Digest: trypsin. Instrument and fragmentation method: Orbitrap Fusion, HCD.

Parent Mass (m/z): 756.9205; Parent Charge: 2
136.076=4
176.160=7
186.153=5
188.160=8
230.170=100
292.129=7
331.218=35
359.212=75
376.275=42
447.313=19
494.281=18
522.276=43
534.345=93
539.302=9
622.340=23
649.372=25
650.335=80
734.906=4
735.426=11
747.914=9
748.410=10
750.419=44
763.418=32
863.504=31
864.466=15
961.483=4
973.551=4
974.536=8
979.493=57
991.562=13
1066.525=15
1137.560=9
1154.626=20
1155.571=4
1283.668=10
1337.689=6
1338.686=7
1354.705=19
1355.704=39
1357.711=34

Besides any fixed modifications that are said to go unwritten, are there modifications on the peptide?
Yes, it has a TMT 6/10/11-plex tag on the N-terminus and a TMT 6/10/11-plex tag on K9.

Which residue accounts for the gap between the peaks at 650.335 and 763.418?
The gap amounts to 113.083; the matching residue is leucine or isoleucine (L/I) at residue mass 113.084.

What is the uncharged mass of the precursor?
(m/z − 1.00728) × 2 = 1511.826 Da.

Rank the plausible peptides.
  [+229.1629]-EYQLTDSAK[+229.1629] 99%

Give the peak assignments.
mz,ion
376.275,y1 +K[+229.1629]
447.313,y2 +A
534.345,y3 +S
649.372,y4 +D
750.419,y5 +T
863.504,y6 +L
991.562,y7 +Q
1154.626,y8 +Y
359.212,b1 +[+229.1629]-E
522.276,b2 +Y
650.335,b3 +Q
763.418,b4 +L
864.466,b5 +T
979.493,b6 +D
1066.525,b7 +S
1137.560,b8 +A
973.551,y7-18
974.536,y7-17
961.483,b6-18
331.218,a1
494.281,a2
622.340,a3
735.426,a4
747.914,parent-18^2
748.410,parent-17^2
292.129,int YQ
136.076,imm(Y)
230.170,whole tag

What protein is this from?
G protein alpha q subunit (Galphaq, P23625), residues 144 to 152.

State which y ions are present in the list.
y1, y2, y3, y4, y5, y6, y7 and y8.

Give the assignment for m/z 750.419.
The peak at m/z 750.419 comes from y5, that is, the last 5 residues (TDSAK), charge 1+.